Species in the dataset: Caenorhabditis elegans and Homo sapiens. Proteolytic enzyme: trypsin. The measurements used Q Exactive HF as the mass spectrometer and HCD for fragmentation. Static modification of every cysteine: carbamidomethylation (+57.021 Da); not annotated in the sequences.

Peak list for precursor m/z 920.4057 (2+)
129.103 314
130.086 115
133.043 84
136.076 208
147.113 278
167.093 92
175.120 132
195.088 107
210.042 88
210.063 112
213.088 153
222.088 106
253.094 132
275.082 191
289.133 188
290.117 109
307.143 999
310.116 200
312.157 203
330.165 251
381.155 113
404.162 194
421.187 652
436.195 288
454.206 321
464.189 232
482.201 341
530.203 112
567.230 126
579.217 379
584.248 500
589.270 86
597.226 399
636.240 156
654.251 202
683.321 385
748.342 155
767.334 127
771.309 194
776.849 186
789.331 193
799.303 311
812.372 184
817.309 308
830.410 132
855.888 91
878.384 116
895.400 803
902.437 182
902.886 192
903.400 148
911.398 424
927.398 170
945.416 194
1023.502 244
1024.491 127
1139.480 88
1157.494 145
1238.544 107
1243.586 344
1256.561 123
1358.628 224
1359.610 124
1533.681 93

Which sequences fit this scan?
ESAGHDGYKPDVYNCK (confidence 0.99)

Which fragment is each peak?
y1-H2O at 129.103, y1-NH3 at 130.086, imm. C(cam) at 133.043, imm. Y at 136.076, y1 at 147.113, GH-CO internal at 167.093, GH internal at 195.088, PD internal at 213.088, HD internal at 253.094, NC internal at 275.082, y2-H2O at 289.133, y2-NH3 at 290.117, y2 at 307.143, GHD internal at 310.116, PDV internal at 312.157, AGHD internal at 381.155, y3-NH3 at 404.162, y3 at 421.187, a5 at 454.206, b5-H2O at 464.189, b5 at 482.201, y4-NH3 at 567.230, b6-H2O at 579.217, y4 at 584.248, b6 at 597.226, b7-H2O at 636.240, b7 at 654.251, y5 at 683.321, y12²⁺ at 748.342, b14²⁺ at 767.334, y13²⁺ at 776.849, b8-H2O at 799.303, y14²⁺ at 812.372, b8 at 817.309, y15²⁺ at 855.888, y7-NH3 at 878.384, y7 at 895.400, p-H2O²⁺ at 911.398, b9-H2O at 927.398, b9 at 945.416, y8 at 1023.502, b11-H2O at 1139.480, b11 at 1157.494, b12-H2O at 1238.544, y10 at 1243.586, b12 at 1256.561, y11 at 1358.628, b14 at 1533.681

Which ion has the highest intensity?
You are looking at y2 at m/z 307.143, which corresponds to the last 2 residues (CK), charge 1+.

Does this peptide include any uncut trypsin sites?
Zero missed sites.

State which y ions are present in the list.
y1, y2, y3, y4, y5, y7, y8, y10, y11, y12, y13, y14 and y15.